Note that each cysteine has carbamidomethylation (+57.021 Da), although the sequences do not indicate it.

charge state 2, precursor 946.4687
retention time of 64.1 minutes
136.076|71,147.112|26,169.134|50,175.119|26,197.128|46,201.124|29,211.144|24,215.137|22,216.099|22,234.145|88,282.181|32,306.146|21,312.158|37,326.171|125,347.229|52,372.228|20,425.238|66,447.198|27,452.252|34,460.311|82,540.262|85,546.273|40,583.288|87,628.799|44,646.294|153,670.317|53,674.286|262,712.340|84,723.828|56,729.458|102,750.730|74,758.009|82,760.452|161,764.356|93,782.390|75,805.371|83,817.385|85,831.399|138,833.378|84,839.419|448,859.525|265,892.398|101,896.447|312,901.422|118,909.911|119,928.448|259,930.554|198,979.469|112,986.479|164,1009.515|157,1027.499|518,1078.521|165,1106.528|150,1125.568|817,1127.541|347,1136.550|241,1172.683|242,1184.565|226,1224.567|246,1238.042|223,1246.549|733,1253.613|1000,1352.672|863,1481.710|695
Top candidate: DVPVEVDEIEALMAAYK
Conf.: 99%
Chemical formula: C84H134N18O29S
Matched intensity: 34%
Cleavages seen: 9 of 16
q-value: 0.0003
From protein: Aminopeptidase P N-terminal domain-containing protein (PPAR00522_LOCUS8941, A0A7S0UVA5)
Protein positions: 575-591
Precursor neutral mass: 1890.923 Da
Order not fixed by the main ion series: D1-V2, D7-I9, E10-L12, A14-Y16
Marked peaks: y11+ = 1253.613; y12+ = 1352.672; y13+ = 1481.710; y15++ = 839.419; y8+ = 896.447; int(PVE) = 326.171; y5+ = 583.288; b5+ = 540.262; y14-NH3++ = 782.390; imm. Y = 136.076; int(VPVE) = 425.238; b3+ = 312.158; y4+ = 452.252; y1+ = 147.112; int(AAY) = 306.146

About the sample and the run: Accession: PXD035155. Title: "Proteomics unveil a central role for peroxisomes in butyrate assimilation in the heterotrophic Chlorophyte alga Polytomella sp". The material is from Polytomella sp. SAG 198.80. Experimental condition: strain: SAG 198.80; material: cells; medium: HBP medium with butyrate (1 gC/L); time: exponential growth phase. Protease used: trypsin. These spectra were measured on Q Exactive HF.